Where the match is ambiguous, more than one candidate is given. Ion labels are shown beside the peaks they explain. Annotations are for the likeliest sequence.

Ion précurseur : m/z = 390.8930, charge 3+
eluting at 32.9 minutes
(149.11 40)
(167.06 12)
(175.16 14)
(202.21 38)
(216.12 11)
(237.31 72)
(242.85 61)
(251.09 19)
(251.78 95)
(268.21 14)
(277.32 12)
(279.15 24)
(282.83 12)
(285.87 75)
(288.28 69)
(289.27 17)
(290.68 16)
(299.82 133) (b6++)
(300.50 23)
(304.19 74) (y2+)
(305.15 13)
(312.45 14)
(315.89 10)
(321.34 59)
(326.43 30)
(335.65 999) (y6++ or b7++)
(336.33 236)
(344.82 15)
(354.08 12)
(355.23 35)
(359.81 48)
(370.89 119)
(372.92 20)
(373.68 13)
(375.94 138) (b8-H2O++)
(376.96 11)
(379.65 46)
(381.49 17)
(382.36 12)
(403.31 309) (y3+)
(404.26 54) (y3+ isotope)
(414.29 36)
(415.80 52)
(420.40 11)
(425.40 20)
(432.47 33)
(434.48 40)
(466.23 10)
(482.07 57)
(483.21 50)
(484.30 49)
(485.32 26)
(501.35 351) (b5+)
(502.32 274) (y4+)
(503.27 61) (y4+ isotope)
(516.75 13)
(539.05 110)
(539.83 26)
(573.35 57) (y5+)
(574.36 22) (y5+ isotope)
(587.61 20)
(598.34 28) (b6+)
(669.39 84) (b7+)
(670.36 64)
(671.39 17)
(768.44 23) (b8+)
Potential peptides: {"SKDGIPAVVER": "high, 99%"}
Modifications: none
Intensity explained: 57%
Observed mass: 1169.657 Da
Order not shown by the fragments: S1-I5, E10-R11

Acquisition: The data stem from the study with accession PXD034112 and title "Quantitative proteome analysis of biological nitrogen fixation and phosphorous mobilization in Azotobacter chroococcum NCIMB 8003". Sample details: organism: Azotobacter chroococcum; strain: NCIMB 8003; material: cells. Digestion of the proteins employed trypsin. Instrument: Orbitrap Fusion, CID. Fragment m/z values are accurate only to about 0.5.